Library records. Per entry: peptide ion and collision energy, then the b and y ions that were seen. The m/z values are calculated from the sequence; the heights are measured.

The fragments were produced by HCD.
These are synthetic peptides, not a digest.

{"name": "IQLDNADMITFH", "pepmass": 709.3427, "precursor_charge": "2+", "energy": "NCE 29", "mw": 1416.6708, "peak_list": [[156.077,51.0,"y1"],[242.150,100.0,"b2"],[303.145,18.0,"y2"],[355.234,10.0,"b3"],[404.193,40.0,"y3"],[470.261,4.0,"b4"],[517.277,16.0,"y4"],[648.317,17.0,"y5"],[652.801,3.0,"y11(2+)"],[655.341,3.0,"b6"],[763.344,19.0,"y6"],[834.381,13.0,"y7"],[948.424,16.0,"y8"],[1063.451,38.0,"y9"],[1176.535,83.0,"y10"]]}

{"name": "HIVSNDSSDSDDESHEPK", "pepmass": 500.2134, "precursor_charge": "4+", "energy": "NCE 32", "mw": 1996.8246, "peak_list": [[147.113,18.0,"y1"],[244.166,100.0,"y2"],[251.150,71.0,"b2"],[255.637,5.0,"y4(2+)"],[299.153,3.0,"y5(2+)"],[333.664,8.0,"b6(2+)"],[350.219,60.0,"b3"],[363.674,5.0,"y6(2+)"],[373.208,7.0,"y3"],[421.188,13.0,"y7(2+)"],[437.251,22.0,"b4"],[478.701,27.0,"y8(2+)"],[483.187,9.0,"y13(3+)"],[510.267,9.0,"y4"],[522.217,73.0,"y9(2+)"],[551.294,39.0,"b5"],[579.731,70.0,"y10(2+)"],[597.299,20.0,"y5"],[623.247,70.0,"y11(2+)"],[666.321,57.0,"b6"],[666.763,21.0,"y12(2+)"],[726.342,17.0,"y6"],[841.369,21.0,"y7"],[956.396,19.0,"y8"],[1043.428,17.0,"y9"],[1158.455,7.0,"y10"]]}

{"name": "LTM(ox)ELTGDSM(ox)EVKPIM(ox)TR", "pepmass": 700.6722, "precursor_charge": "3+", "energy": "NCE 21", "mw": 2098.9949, "peak_list": [[215.139,12.0,"b2"],[362.174,4.0,"b3"],[491.217,20.0,"b4"],[604.301,20.0,"b5"],[612.310,8.0,"y10(2+)"],[633.339,4.0,"y5"],[669.823,8.0,"y11(2+)"],[698.334,64.0,"y12(2+)"],[705.349,8.0,"b6"],[748.858,100.0,"y13(2+)"],[805.400,40.0,"y14(2+)"],[869.921,44.0,"y15(2+)"],[943.439,36.0,"y16(2+)"]]}

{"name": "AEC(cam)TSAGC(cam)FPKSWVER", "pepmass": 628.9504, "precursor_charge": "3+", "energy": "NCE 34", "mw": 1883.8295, "peak_list": [[175.119,40.0,"y1"],[201.087,37.0,"b2"],[304.162,7.0,"y2"],[361.118,9.0,"b3"],[402.722,2.0,"y6(2+)"],[403.230,9.0,"y3"],[451.248,14.0,"y7(2+)"],[524.782,7.0,"y8(2+)"],[589.309,9.0,"y4"],[604.798,8.0,"y9(2+)"],[633.308,45.0,"y10(2+)"],[668.827,39.0,"y11(2+)"],[676.341,32.0,"y5"],[712.343,62.0,"y12(2+)"],[762.867,38.0,"y13(2+)"],[804.436,12.0,"y6"],[842.882,25.0,"y14(2+)"],[901.489,100.0,"y7"],[1048.557,25.0,"y8"],[1208.588,8.0,"y9"],[1265.609,15.0,"y10"],[1336.647,7.0,"y11"],[1423.679,8.0,"y12"]]}

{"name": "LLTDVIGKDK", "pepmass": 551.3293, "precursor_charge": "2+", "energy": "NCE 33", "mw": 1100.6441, "peak_list": [[147.113,10.0,"y1"],[227.175,43.0,"b2"],[262.140,8.0,"y2"],[328.223,5.0,"b3"],[330.208,2.0,"y6(2+)"],[387.721,2.0,"y7(2+)"],[390.235,5.0,"y3"],[438.245,22.0,"y8(2+)"],[443.250,7.0,"b4"],[447.256,30.0,"y4"],[494.787,12.0,"y9(2+)"],[542.318,25.0,"b5"],[560.340,31.0,"y5"],[659.409,20.0,"y6"],[774.436,25.0,"y7"],[875.483,100.0,"y8"],[955.546,2.0,"b9"],[988.567,10.0,"y9"]]}

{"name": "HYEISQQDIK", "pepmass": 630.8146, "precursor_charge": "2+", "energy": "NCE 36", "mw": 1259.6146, "peak_list": [[147.113,49.0,"y1"],[260.197,49.0,"y2"],[301.130,100.0,"b2"],[315.648,1.0,"b5(2+)"],[375.224,13.0,"y3"],[379.677,2.0,"b6(2+)"],[430.172,36.0,"b3"],[443.706,1.0,"b7(2+)"],[501.220,2.0,"b8(2+)"],[503.282,13.0,"y4"],[543.256,34.0,"b4"],[630.288,16.0,"b5"],[631.341,12.0,"y5"],[718.373,25.0,"y6"],[758.347,13.0,"b6"],[831.457,18.0,"y7"],[886.405,4.0,"b7"],[960.500,31.0,"y8"],[1001.432,33.0,"b8"],[1114.516,2.0,"b9"],[1123.563,26.0,"y9"]]}

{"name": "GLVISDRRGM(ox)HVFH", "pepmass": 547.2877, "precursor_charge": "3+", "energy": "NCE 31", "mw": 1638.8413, "peak_list": [[156.077,100.0,"y1"],[171.113,7.0,"b2"],[270.181,9.0,"b3"],[303.145,17.0,"y2"],[383.265,2.0,"b4"],[402.214,2.0,"y3"],[449.267,1.0,"b8(2+)"],[528.269,20.0,"y8(2+)"],[539.273,1.0,"y4"],[585.324,3.0,"b6"],[619.825,11.0,"b11(2+)"],[629.299,3.0,"y10(2+)"],[669.359,23.0,"b12(2+)"],[685.841,9.0,"y11(2+)"],[735.375,11.0,"y12(2+)"],[742.893,59.0,"b13(2+)"]]}

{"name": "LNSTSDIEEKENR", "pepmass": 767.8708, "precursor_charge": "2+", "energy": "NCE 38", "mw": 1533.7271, "peak_list": [[175.119,26.0,"y1"],[228.134,72.0,"b2"],[289.162,68.0,"y2"],[315.166,19.0,"b3"],[402.696,1.0,"y6(2+)"],[418.204,32.0,"y3"],[459.238,11.0,"y7(2+)"],[516.751,6.0,"y8(2+)"],[546.299,58.0,"y4"],[560.267,15.0,"y9(2+)"],[610.791,10.0,"y10(2+)"],[618.273,4.0,"b6"],[654.307,13.0,"y11(2+)"],[675.342,65.0,"y5"],[711.329,8.0,"y12(2+)"],[804.385,100.0,"y6"],[917.469,88.0,"y7"],[1032.496,54.0,"y8"],[1119.528,93.0,"y9"],[1220.575,36.0,"y10"],[1307.607,54.0,"y11"],[1421.650,6.0,"y12"]]}

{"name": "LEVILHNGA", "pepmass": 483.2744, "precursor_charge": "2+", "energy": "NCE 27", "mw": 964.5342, "peak_list": [[147.076,1.0,"y2"],[243.134,95.0,"b2"],[261.119,3.0,"y3"],[312.677,1.0,"y6(2+)"],[342.202,17.0,"b3"],[362.211,3.0,"y7(2+)"],[398.178,28.0,"y4"],[438.751,1.0,"b8(2+)"],[455.286,4.0,"b4"],[511.262,32.0,"y5"],[624.346,40.0,"y6"],[723.415,100.0,"y7"],[852.457,24.0,"y8"]]}

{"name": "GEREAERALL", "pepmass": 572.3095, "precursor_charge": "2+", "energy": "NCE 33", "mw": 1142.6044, "peak_list": [[132.102,27.3,"y1"],[187.071,22.7,"b2"],[245.186,22.7,"y2"],[343.172,22.7,"b3"],[414.702,72.7,"b7(2+)"],[450.220,27.3,"b8(2+)"],[472.215,13.6,"b4"],[472.324,22.7,"y4"],[479.277,100.0,"y8(2+)"],[506.762,50.0,"b9(2+)"],[543.252,13.6,"b5"],[601.367,18.2,"y5"],[672.295,31.8,"b6"],[672.404,45.5,"y6"],[801.446,68.2,"y7"]]}

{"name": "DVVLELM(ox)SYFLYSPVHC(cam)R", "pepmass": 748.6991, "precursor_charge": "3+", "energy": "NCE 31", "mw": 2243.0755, "peak_list": [[175.119,18.0,"y1"],[215.103,94.0,"b2"],[314.171,100.0,"b3"],[334.668,3.0,"y5(2+)"],[335.150,6.0,"y2"],[378.185,5.0,"y6(2+)"],[427.255,34.0,"b4"],[472.209,17.0,"y3"],[668.330,51.0,"y5"],[714.840,7.0,"y11(2+)"],[755.362,54.0,"y6"],[788.358,16.0,"y12(2+)"],[844.900,25.0,"y13(2+)"],[909.421,28.0,"y14(2+)"],[918.425,56.0,"y7"],[965.963,19.0,"y15(2+)"],[1015.497,14.0,"y16(2+)"],[1031.509,26.0,"y8"],[1178.578,36.0,"y9"],[1428.673,7.0,"y11"]]}

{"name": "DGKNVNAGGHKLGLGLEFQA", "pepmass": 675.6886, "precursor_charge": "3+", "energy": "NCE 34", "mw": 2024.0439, "peak_list": [[173.056,8.3,"b2"],[218.114,100.0,"y2"],[301.151,35.4,"b3"],[314.656,12.5,"b6(2+)"],[350.175,4.2,"b7(2+)"],[365.182,31.2,"y3"],[415.194,58.3,"b4"],[475.726,4.2,"b10(2+)"],[514.262,52.1,"b5"],[539.773,14.6,"b11(2+)"],[596.315,16.7,"b12(2+)"],[624.826,16.7,"b13(2+)"],[628.305,12.5,"b6"],[635.351,4.2,"y12(2+)"],[681.368,25.0,"b14(2+)"],[699.342,12.5,"b7"],[709.879,41.7,"b15(2+)"],[756.402,8.3,"y15(2+)"],[766.421,39.6,"b16(2+)"],[830.942,81.2,"b17(2+)"],[904.476,20.8,"b18(2+)"],[950.444,14.6,"b10"],[968.505,6.2,"b19(2+)"],[1078.539,8.3,"b11"]]}

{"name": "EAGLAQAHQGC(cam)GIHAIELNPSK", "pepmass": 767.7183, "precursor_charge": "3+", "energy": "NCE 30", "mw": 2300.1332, "peak_list": [[147.113,20.0,"y1"],[201.087,13.0,"b2"],[234.145,14.0,"y2"],[258.108,33.0,"b3"],[331.198,100.0,"y3"],[371.193,11.0,"b4"],[442.230,9.0,"b5"],[445.241,22.0,"y4"],[504.777,45.0,"y9(2+)"],[558.325,18.0,"y5"],[561.319,2.0,"y10(2+)"],[570.288,3.0,"b6"],[641.325,4.0,"b7"],[687.367,23.0,"y6"],[698.356,23.0,"y13(2+)"],[715.833,23.0,"b14(2+)"],[751.352,24.0,"b15(2+)"],[762.385,78.0,"y14(2+)"],[778.384,9.0,"b8"],[800.451,33.0,"y7"],[807.894,17.0,"b16(2+)"],[830.915,59.0,"y15(2+)"],[866.433,50.0,"y16(2+)"],[871.488,47.0,"y8"],[872.415,18.0,"b17(2+)"],[906.443,8.0,"b9"],[928.957,12.0,"b18(2+)"],[930.463,25.0,"y17(2+)"],[965.981,65.0,"y18(2+)"],[985.979,41.0,"b19(2+)"],[1008.547,30.0,"y9"],[1022.523,3.0,"y19(2+)"],[1051.034,23.0,"y20(2+)"],[1180.516,8.0,"b12"],[1293.600,14.0,"b13"],[1395.705,6.0,"y13"]]}

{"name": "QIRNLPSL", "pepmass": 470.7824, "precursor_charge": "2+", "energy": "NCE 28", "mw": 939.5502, "peak_list": [[132.102,50.0,"y1"],[219.134,8.0,"y2"],[242.150,5.0,"b2"],[313.193,12.0,"b5(2+)"],[316.187,57.0,"y3"],[361.719,14.0,"b6(2+)"],[405.235,12.0,"b7(2+)"],[512.294,19.0,"b4"],[625.378,100.0,"b5"],[699.415,18.0,"y6"],[809.463,32.0,"b7"],[812.499,3.0,"y7"]]}